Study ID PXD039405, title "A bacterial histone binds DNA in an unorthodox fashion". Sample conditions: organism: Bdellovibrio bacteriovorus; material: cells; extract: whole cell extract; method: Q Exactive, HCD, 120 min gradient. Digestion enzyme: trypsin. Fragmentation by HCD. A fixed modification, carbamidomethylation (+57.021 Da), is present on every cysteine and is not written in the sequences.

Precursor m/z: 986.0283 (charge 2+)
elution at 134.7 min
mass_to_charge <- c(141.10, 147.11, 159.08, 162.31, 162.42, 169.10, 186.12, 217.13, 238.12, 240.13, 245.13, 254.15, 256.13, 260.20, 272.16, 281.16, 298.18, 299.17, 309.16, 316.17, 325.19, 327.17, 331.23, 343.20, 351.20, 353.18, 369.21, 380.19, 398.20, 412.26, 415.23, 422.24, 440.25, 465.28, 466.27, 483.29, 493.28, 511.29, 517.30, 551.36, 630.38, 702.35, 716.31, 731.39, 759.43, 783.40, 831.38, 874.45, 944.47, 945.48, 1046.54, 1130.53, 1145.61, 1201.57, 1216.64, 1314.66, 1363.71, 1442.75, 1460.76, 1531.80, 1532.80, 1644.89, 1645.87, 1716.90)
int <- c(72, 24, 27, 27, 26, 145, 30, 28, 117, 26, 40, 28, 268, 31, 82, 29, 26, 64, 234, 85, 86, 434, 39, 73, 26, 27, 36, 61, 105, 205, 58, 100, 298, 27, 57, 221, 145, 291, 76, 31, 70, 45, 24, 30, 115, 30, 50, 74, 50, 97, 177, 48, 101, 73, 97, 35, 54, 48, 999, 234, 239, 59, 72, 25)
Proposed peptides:
1. PASALAPFAVTADELGEALK, 99%
PTMs: none; Calculated monoisotopic mass: 1970.0361 Da; Explained intensity: 83%; Bonds covered: 17 of 19; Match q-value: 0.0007; Protein: 2-keto-4-pentenoate hydratase (B9G79_16850, A0A1Z3NCE4); Order taken from the database: P1-A2, G16-E17
Peak assignments: y1 +K 147.11, y2 +L 260.20, y3 +A 331.23, y5 +GE 517.30, y6 +L 630.38, y7 +E 759.43, y8 +D 874.45, y9 +A 945.48, y10 +T 1046.54, y11 +V 1145.61, y12 +A 1216.64, y13 +F 1363.71, y14 +P 1460.76, y15 +A 1531.80, y16 +L 1644.89, b2 +PA 169.10, b3 +S 256.13, b4 +A 327.17, b5 +L 440.25, b6 +A 511.29, y14-H2O 1442.75, b3-H2O 238.12, b4-H2O 309.16, b5-H2O 422.24, b6-H2O 493.28, a2 141.10, a4 299.17, a5 412.26, a6 483.29, AS internal 159.08, PF-CO internal 217.13, PF internal 245.13, SAL-H2O internal 254.15, SAL internal 272.16, APF internal 316.17, ASAL internal 343.20, PFAV internal 415.23, y15 13C 1532.80